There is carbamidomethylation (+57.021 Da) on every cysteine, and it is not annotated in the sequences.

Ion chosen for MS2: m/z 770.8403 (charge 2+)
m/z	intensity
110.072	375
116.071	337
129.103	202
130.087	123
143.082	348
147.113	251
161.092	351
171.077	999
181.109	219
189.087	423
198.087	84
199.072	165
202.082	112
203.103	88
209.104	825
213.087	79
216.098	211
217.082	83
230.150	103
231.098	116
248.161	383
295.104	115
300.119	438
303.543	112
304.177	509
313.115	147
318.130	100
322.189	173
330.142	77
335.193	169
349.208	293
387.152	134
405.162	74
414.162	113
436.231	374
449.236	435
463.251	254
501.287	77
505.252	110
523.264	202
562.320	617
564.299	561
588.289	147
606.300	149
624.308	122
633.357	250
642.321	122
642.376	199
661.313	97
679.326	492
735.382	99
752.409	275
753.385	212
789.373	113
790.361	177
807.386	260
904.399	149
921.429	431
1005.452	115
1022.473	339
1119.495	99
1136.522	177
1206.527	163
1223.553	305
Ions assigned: 147.113 y1, 248.161 y2, 349.208 y3, 463.251 y4, 564.299 y5, 679.326 y6, 807.386 y7, 921.429 y8, 1022.473 y9, 1136.522 y10, 1223.553 y11, 189.087 b2, 318.130 b3, 405.162 b4, 129.103 y1-H2O, 130.087 y1-NH3, 230.150 y2-H2O, 661.313 y6-H2O, 789.373 y7-H2O, 790.361 y7-NH3, 904.399 y8-NH3, 1005.452 y9-NH3, 1119.495 y10-NH3, 1206.527 y11-NH3, 171.077 b2-H2O, 300.119 b3-H2O, 387.152 b4-H2O, 161.092 a2, 198.087 internal NT-H2O, 199.072 internal ES-H2O, 202.082 internal SN, 203.103 internal TT, 213.087 internal TE-H2O, 216.098 internal NT, 217.082 internal ES, 231.098 internal TE, 330.142 internal NTN
Candidates:
1. STESNTNQDTNTTK - almost certain
PTMs: none; Elemental formula: C58H97N19O30; Calculated monoisotopic mass: 1539.6649 Da; Error: +0.8 ppm; Share of listed intensity explained: 56%; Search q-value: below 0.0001; Observed mass: 1539.666 Da; Order not shown by the fragments: S1-T2

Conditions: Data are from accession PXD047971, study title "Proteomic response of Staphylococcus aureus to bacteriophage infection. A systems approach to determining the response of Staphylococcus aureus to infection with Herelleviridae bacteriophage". Species: Staphylococcus aureus. The sample: strain: SA191REV (sequence type 239); material: cells; medium: LB. The digestion used trypsin. Instrument: Q Exactive HF.